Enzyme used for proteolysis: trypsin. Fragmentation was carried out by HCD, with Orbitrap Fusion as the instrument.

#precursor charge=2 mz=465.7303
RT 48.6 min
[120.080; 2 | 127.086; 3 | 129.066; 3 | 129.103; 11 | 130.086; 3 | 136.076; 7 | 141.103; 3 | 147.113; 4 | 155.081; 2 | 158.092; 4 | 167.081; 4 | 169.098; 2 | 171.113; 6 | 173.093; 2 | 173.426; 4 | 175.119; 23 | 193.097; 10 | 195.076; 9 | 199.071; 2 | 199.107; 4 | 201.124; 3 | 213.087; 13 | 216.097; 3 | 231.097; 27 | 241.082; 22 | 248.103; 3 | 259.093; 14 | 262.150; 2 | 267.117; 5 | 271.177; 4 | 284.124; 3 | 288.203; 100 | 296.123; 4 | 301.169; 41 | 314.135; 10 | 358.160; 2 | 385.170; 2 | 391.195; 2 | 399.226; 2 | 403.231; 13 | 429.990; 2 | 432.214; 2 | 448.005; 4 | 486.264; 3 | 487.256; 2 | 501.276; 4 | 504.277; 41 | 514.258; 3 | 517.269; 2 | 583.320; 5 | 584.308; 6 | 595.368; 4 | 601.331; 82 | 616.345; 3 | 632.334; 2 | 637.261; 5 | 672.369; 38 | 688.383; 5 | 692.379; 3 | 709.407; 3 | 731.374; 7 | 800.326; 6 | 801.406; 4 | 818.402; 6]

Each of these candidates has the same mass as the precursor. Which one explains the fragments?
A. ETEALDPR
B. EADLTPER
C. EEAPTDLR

The peptide is EEAPTDLR (C). Number of matched b and y ions: 3 for A, 2 for B and 9 for C.

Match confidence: near certain
Identified fragments: 175.119 y1; 288.203 y2; 403.231 y3; 504.277 y4; 601.331 y5; 301.169 y5^2+; 672.369 y6; 801.406 y7; 259.093 b2; 158.092 y1-NH3; 271.177 y2-NH3; 486.264 y4-H2O; 487.256 y4-NH3; 583.320 y5-H2O; 584.308 y5-NH3; 241.082 b2-H2O; 231.097 a2; 141.103 internal-AP-CO; 169.098 internal-AP; 171.113 internal-PT-CO; 199.107 internal-PT; 296.123 internal-PTD-H2O; 314.135 internal-PTD; 385.170 internal-APTD